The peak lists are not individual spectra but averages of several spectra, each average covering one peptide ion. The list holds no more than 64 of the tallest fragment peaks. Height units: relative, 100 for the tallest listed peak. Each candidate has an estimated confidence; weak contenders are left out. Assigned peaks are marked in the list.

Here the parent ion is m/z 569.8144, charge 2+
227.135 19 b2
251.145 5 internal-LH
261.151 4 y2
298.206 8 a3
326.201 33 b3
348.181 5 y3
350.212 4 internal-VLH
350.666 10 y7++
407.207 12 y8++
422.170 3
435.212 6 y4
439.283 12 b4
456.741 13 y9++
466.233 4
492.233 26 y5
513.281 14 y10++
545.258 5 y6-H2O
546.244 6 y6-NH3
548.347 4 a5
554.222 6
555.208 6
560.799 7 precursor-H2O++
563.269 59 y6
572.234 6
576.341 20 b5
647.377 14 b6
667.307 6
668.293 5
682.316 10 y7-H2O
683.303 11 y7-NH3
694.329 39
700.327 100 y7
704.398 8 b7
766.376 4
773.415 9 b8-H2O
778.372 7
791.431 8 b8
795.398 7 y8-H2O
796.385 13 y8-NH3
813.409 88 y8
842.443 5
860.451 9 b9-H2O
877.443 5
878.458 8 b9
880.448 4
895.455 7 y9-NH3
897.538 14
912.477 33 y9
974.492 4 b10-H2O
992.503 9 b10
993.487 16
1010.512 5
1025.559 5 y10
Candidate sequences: {"(ac)-ALVLHAGSSNK": "99%"}
Elemental formula: C49H83N15O16
Calculated monoisotopic mass: 1137.6142 Da
Intensity explained: 82%

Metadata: The sample derives from Zea mays. Ion dissociation was performed by CID.